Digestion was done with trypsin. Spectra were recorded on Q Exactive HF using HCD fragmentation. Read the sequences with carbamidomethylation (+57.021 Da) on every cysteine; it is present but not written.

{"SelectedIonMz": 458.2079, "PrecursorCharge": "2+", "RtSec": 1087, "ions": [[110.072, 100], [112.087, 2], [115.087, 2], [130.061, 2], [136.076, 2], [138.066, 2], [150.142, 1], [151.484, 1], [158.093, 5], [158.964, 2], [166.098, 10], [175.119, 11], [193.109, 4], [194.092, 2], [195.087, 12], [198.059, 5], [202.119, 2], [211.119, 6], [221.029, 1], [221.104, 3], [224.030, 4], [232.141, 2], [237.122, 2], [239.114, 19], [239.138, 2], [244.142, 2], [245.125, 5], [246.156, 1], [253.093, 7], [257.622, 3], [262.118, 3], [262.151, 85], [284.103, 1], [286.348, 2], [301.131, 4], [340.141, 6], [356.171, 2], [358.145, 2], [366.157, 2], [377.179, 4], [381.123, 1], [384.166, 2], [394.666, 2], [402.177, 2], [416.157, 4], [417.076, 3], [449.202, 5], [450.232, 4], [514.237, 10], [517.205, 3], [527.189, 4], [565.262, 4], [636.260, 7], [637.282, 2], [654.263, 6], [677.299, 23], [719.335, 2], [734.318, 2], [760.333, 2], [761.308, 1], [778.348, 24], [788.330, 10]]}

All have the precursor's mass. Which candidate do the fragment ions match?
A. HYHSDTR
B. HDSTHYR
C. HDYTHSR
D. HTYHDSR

Option: D; peptide: HTYHDSR. Count the b and y ions that match: 3 for A, 3 for B, 7 for C and 10 for D.

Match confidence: very high
Assigned peaks: y1 = 175.119; y2 = 262.151; y3 = 377.179; y4 = 514.237; y4(2+) = 257.622; y5 = 677.299; y6 = 778.348; b2 = 239.114; b3 = 402.177; b5 = 654.263; y1-NH3 = 158.093; y2-H2O = 244.142; y2-NH3 = 245.125; y6-H2O = 760.333; b2-H2O = 221.104; b3-H2O = 384.166; a2 = 211.119; prec-H2O(2+) = 449.202; internal-HD = 253.093; internal-YH = 301.131; internal-YHD = 416.157; internal-TYHD = 517.205; H immonium = 110.072; R-NH3 immonium = 112.087; Y immonium = 136.076